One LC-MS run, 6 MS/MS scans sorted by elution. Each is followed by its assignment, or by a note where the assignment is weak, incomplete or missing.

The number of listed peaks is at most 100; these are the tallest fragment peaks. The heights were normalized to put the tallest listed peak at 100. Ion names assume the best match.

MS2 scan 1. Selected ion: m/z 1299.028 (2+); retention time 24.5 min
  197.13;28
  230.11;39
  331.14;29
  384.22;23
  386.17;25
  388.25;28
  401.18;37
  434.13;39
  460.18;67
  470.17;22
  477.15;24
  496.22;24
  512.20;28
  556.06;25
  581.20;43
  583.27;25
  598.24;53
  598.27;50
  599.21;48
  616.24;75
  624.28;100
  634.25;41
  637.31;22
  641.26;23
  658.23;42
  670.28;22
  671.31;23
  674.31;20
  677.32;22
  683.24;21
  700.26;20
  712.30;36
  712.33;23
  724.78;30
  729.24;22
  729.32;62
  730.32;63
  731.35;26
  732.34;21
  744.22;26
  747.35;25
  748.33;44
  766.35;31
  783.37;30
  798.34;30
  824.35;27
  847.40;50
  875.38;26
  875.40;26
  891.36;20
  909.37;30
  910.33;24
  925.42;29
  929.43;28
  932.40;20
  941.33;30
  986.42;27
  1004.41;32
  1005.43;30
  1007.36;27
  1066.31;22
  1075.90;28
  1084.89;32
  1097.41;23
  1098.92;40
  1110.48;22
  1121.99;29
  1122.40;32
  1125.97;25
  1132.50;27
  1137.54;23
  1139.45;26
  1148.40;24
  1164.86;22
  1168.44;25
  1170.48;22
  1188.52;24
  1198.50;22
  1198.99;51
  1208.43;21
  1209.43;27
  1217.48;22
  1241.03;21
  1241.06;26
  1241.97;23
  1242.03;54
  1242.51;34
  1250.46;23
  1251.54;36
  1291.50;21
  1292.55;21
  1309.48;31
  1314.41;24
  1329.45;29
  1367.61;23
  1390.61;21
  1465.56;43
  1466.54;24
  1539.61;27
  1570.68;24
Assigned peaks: y6 (624.28) | y9 +TS[Phospho]D (1007.36) | y11 +SN (1208.43) | y12 +T (1309.48) | y14 +GV (1465.56) | b3 +MAQ (331.14) | b4 +E (460.18) | b6 +SS (634.25) | b7 +I (747.35) | b8 +Q (875.40) | b10 +EQ (1132.50) | y9-H3PO4 (909.37) | y11-H3PO4 (1110.48) | y14-H3PO4 (1367.61) | y14-NH3^2+ (724.78) | y15-H3PO4^2+ (748.33) | b6-H2O (616.24) | b7-H2O (729.32) | b7-NH3 (730.32) | b9-H2O (986.42) | a8 (847.40) | int(QEQ) (386.17) | y11 M+1 (1209.43)
What it could be:
- MAQESSIQEQGVTSNTS[Phospho]DSESSSK: low, 45%
- MAQESSIQEQGVTSNT[Phospho]SDSESSSK: very low, 25%
- MAQESSIQEQGVTSNTSDSESSS[Phospho]K: very low, 5%
- MAQESSIQEQGVTSNTSDSESS[Phospho]SK: very low, 5%
- other: very low, 20%
Precursor neutral mass: 2596.041 Da

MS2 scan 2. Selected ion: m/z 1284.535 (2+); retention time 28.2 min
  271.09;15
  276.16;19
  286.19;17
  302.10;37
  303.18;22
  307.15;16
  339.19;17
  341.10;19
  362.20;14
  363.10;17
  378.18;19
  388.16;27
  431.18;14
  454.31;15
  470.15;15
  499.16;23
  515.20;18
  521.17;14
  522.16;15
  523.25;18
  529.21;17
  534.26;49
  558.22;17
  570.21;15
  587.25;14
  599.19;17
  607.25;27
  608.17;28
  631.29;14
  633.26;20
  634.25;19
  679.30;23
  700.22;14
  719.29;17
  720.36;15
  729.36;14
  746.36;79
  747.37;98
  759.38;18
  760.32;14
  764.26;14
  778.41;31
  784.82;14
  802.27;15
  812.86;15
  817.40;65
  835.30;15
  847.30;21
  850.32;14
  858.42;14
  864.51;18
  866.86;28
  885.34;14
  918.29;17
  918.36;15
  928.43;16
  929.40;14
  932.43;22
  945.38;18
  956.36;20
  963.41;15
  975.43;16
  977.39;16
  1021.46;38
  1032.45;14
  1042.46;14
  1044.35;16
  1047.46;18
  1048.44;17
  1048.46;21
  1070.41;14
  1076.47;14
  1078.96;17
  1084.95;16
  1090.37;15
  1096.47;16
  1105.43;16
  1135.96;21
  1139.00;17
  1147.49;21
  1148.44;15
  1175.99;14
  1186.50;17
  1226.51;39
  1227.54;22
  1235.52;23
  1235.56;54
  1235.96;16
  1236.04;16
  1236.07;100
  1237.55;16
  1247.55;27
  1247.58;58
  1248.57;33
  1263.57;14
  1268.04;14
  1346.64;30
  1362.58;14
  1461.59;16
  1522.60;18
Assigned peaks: y3 +NTK (362.20) | y7 (746.36) | y8 +A (817.40) | y9 +D (932.43) | y10 +D (1047.46) | y12 +TV (1247.58) | y13 +V (1346.64) | b3 +N[Deamidated]DA (302.10) | b6 +GQA (558.22) | b8 +EC[Carbamidomethyl] (847.30) | y19-H2O^2+ (1032.45) | y20-H2O^2+ (1096.47) | b5-NH3 (470.15) | y10 M+1 (1048.46)
What it could be:
- N[Deamidated]DAGQAEC[Carbamidomethyl]SC[Carbamidomethyl]QVTVDDAPASENTK: moderate, 80%
- other: very low, 20%
Precursor neutral mass: 2567.055 Da

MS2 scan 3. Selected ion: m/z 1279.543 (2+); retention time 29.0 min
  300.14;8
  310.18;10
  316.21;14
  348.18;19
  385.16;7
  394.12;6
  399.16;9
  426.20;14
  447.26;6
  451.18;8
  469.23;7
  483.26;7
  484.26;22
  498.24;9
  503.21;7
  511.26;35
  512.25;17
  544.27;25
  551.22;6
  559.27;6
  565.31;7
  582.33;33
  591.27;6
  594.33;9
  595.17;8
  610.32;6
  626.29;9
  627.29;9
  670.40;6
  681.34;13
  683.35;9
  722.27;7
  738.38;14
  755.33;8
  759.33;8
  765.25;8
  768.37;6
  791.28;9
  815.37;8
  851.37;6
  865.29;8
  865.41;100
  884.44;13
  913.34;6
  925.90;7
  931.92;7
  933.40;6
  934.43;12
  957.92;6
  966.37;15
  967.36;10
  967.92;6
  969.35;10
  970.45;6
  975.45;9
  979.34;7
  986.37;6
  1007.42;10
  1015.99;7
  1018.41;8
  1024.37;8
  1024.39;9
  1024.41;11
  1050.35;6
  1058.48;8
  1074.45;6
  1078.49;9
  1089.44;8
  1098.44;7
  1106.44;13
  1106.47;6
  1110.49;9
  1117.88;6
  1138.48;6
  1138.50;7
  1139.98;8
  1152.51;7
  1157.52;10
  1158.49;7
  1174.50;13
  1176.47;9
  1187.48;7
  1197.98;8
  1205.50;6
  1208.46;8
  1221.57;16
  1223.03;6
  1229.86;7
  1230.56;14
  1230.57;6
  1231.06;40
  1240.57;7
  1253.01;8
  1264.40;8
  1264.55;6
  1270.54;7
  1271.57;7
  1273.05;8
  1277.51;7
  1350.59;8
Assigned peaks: y5 (544.27) | y6 +H (681.34) | y7 +S (768.37) | y8 +P (865.41) | y10 +GS[Phospho] (1089.44) | y11 +S (1176.47) | y19^2+ (1024.41) | y21^2+ +YY (1187.48) | y22^2+ +A (1223.03) | b4 (511.26) | b5 +V (610.32) | b6 +Q (738.38) | b9 +EQD (1110.49) | y9-H3PO4 (934.43) | y11-H3PO4 (1078.49) | y14-H3PO4 (1350.59) | y18-H3PO4^2+ (925.90) | y18-NH3^2+ (966.37) | y19-H3PO4^2+ (975.45) | y21-H3PO4^2+ (1138.50) | b22-H3PO4^2+ (1157.52) | b22-NH3^2+ (1197.98) | a4 (483.26) | a5 (582.33) | prec-H3PO4^2+ (1230.56) | prec-H2O^2+ (1270.54) | prec-H3PO4^2+ M+1 (1231.06)
What it could be:
- LAYYVQEQDSGQSGS[Phospho]PSHNDPAK: very high, 98%
Modifications: phosphorylation on S15
Molecular formula: C105H157N30O43P
Protein: Nuclear factor 1 B-type (NFIB, O00712)
Precursor neutral mass: 2557.071 Da

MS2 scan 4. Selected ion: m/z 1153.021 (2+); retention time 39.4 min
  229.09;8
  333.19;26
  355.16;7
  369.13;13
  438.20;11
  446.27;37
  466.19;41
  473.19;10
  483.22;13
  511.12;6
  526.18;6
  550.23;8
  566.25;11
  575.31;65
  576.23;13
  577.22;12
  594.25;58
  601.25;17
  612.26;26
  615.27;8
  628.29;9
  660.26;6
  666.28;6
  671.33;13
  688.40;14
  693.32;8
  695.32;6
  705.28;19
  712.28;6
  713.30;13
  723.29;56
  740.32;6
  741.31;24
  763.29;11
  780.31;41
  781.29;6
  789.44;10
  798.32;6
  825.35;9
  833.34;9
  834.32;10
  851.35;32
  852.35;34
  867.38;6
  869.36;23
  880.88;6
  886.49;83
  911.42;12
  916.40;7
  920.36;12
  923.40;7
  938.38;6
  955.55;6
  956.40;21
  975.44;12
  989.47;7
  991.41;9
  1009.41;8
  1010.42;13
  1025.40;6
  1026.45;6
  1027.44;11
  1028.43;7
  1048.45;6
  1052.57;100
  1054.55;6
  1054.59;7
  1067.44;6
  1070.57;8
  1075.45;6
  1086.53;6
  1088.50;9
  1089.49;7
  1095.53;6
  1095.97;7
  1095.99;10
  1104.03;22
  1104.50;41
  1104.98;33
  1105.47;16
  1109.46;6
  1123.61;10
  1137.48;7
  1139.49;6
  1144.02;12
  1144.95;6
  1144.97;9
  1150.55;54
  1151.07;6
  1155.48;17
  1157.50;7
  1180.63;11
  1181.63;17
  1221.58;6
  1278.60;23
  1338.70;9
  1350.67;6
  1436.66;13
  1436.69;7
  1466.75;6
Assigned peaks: y3 +ASR (333.19) | y4 +L (446.27) | y5 +E (575.31) | y6 +L (688.40) | y7 +T (789.44) | y8 +P (886.49) | y10 +PS[Phospho] (1150.55) | y11 +A (1221.58) | y12 +G (1278.60) | y14 +SA (1436.66) | y18^2+ (911.42) | y19^2+ +Q (975.44) | y21^2+ +PE (1088.50) | b5 (612.26) | b6 +E (741.31) | b7 +G (798.32) | b8 +A (869.36) | b9 +S (956.40) | b10 +A (1027.44) | b12 +GA (1155.48) | y10-H3PO4 (1052.57) | y11-H3PO4 (1123.61) | y12-H3PO4 (1180.63) | y14-H3PO4 (1338.70) | y16-H3PO4 (1466.75) | b4-H2O (466.19) | b5-H2O (594.25) | b6-H2O (723.29) | b7-H2O (780.31) | b7-NH3 (781.29) | b8-H2O (851.35) | b8-NH3 (852.35) | b9-H2O (938.38) | b10-H2O (1009.41) | b10-NH3 (1010.42) | b11-NH3 (1067.44) | b12-H2O (1137.48) | a6 (713.30) | prec-H3PO4^2+ (1104.03) | prec-H2O^2+ (1144.02) | int(PEQ) (355.16) | int(PEQQ) (483.22) | int(PS[Phospho]PTLE) (705.28)
What it could be:
- EPEQQEGASAGAPS[Phospho]PTLELASR: very high, 99%
Modifications: phosphorylation on S14
Molecular formula: C92H150N27O40P
Protein: BTB/POZ domain-containing protein KCTD12 (KCTD12, Q96CX2)
Precursor neutral mass: 2304.027 Da

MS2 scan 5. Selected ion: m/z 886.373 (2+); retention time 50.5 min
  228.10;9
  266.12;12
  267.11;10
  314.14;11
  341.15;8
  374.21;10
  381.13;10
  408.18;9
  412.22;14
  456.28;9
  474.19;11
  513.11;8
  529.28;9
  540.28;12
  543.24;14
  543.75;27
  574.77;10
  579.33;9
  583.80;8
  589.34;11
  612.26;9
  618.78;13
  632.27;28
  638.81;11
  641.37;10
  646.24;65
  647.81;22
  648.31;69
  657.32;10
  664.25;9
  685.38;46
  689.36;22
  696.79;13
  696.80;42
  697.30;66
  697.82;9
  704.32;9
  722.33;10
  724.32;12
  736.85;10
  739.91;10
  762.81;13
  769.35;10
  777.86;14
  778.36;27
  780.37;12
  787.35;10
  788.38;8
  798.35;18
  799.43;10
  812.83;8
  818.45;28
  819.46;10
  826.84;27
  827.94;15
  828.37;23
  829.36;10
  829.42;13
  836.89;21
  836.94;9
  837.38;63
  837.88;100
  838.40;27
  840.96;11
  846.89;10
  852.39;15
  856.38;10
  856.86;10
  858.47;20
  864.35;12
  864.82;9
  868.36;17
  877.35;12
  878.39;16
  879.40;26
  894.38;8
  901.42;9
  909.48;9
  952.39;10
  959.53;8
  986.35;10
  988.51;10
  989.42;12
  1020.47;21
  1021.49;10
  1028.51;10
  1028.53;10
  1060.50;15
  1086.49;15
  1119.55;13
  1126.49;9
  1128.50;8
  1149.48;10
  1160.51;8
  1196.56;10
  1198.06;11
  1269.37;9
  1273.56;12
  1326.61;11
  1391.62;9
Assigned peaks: y5 (646.24) | y9 (1149.48) | y11 +LE (1391.62) | b3 +RGS[Phospho] (381.13) | b9 (1126.49) | b10^2+ +H (632.27) | b11^2+ +E (696.80) | b13^2+ +ME (826.84) | b9-H3PO4 (1028.51) | b11-H3PO4^2+ (647.81) | b13-H3PO4^2+ (777.86) | prec-H3PO4^2+ (837.38) | b11^2+ M+1 (697.30) | prec-H3PO4^2+ M+1 (837.88)
What it could be:
- RGS[Phospho]LEENLFHEMET: low, 40%
- other: low, 60%
Precursor neutral mass: 1770.731 Da

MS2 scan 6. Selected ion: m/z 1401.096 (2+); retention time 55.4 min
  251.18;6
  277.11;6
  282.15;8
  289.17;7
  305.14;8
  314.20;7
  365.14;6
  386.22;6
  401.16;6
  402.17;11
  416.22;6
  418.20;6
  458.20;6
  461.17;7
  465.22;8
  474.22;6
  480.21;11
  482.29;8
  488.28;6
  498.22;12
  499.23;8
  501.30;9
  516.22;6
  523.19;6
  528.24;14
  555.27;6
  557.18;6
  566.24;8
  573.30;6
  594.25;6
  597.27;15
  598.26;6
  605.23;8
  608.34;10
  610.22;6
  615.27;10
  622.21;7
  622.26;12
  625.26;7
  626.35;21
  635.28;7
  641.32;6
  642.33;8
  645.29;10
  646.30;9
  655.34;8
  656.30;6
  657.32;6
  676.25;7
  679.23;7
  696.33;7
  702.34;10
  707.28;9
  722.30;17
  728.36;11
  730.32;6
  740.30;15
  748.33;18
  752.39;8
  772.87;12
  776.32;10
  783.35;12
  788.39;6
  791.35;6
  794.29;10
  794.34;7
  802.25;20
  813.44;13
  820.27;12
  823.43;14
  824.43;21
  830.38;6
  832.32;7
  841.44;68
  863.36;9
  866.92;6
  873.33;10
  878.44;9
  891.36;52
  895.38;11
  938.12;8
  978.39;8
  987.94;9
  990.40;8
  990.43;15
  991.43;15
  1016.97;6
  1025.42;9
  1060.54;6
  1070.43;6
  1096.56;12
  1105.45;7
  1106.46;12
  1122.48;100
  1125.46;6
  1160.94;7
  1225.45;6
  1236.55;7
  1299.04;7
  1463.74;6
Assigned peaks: y5 (625.26) | y9 (1025.42) | y10 +P (1122.48) | b3 +LLS (314.20) | b5 +PA (482.29) | b7 +GS (626.35) | b10 +SGA (841.44) | b13 +PAS (1096.56) | y4-NH3 (461.17) | y10-NH3 (1105.45) | b7-H2O (608.34) | b9-H2O (752.39) | b10-H2O (823.43) | int(PPS) (282.15) | int(PSSE) (401.16) | int(PPSSE) (498.22) | int(PPSSEF) (645.29) | b10-H2O M+1 (824.43) | y10-NH3 M+1 (1106.46)
What it could be:
- LLSPAGSSGAPASPAC[Carbamidomethyl]SS[Phospho]PPSSEFMDVN picked at isotope +1: moderate, 70%
- LLSPAGSSGAPASPAC[Carbamidomethyl]S[Phospho]SPPSSEFMDVN picked at isotope +1: very low, 20%
Protein: Ubiquitin carboxyl-terminal hydrolase 11 (USP11, P51784)
Precursor neutral mass: 2800.177 Da (M+1 peak)

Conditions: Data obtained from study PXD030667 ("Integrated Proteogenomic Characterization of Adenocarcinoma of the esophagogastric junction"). Sampled organism(s): Homo sapiens. Proteogenomic study of adenocarcinoma of the esophagogastric junction (AEG), profiling the proteome and phosphoproteome of tumor tissues and paired normal adjacent tissues from 103 untreated patients. Tumor versus normal differences and proteomic subtypes of tumors were examined. Tissue ground in liquid nitrogen, Triton X-100 lysis, TCA precipitation, trypsin digestion; IMAC phosphopeptide enrichment for phosphoproteome; nanoElute nanoLC on 25 cm C18 column, timsTOF Pro in PASEF mode. The proteins had been digested by trypsin.